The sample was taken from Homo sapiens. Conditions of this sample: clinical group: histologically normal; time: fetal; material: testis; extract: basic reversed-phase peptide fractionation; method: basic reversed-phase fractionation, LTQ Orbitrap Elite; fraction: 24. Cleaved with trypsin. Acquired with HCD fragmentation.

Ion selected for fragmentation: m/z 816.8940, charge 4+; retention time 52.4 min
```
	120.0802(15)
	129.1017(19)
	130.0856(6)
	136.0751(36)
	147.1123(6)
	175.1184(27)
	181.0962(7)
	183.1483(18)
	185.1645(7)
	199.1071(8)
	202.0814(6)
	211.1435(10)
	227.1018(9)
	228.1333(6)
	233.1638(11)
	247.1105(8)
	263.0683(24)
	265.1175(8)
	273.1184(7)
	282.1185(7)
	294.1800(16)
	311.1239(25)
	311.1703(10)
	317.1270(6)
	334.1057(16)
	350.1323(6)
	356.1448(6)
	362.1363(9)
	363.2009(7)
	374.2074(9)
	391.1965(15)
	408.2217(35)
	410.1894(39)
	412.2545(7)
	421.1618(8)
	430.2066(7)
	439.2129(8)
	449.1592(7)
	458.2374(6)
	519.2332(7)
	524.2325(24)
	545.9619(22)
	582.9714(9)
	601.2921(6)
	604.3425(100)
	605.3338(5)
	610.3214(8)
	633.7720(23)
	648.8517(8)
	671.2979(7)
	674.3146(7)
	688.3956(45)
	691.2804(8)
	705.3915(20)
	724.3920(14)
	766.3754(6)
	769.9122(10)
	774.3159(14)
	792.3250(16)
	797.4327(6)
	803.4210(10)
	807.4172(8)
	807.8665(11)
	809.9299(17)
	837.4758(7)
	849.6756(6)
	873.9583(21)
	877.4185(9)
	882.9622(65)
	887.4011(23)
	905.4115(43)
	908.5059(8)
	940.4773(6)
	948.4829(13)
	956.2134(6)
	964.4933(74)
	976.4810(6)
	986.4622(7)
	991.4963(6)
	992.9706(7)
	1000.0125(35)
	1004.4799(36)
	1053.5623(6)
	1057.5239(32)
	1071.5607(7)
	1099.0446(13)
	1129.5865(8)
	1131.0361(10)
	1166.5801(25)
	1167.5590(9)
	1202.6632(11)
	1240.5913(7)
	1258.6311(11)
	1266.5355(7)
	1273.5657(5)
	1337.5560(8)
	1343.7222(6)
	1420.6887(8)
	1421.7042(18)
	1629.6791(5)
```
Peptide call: FFDHSGTLVM[Oxidation]DAYEPEISRLHDSLAIER
P(correct): 0.99
Chemical formula: C144H218N38O47S; Mass error: -2.7 ppm
Ion assignments: 120.08 [F immonium]; 136.08 [Y immonium]; 175.12 [y1]; 199.11 [int EP-CO]; 227.10 [int EP]; 247.11 [int VM[Oxidation]]; 263.07 [int M[Oxidation]D]; 282.12 [int HSG]; 334.11 [int M[Oxidation]DA]; 350.13 [int DAY]; 356.14 [int EPE]; 362.14 [int VM[Oxidation]D]; 545.96 [y14+++]; 605.33 [y10++]; 633.77 [b11++]; 648.85 [y11++]; 688.40 [y6]; 691.28 [b6]; 705.39 [y12++]; 769.91 [y13++]; 774.32 [b7-H2O]; 792.33 [b7]; 803.42 [y7]; 809.93 [y14-NH3++]; 873.96 [y15-H2O++]; 877.42 [a8]; 882.96 [y15++]; 887.40 [b8-H2O]; 905.41 [b8]; 940.48 [y8]; 964.49 [y16++]; 976.48 [a9]; 986.46 [b9-H2O]; 991.50 [y17-NH3++]; 1000.01 [y17++]; 1004.48 [b9]; 1053.56 [y9]; 1057.52 [y18++]; 1099.04 [y19-CH4SO++]; 1131.04 [y19++]; 1266.54 [b11]; 1629.68 [b14]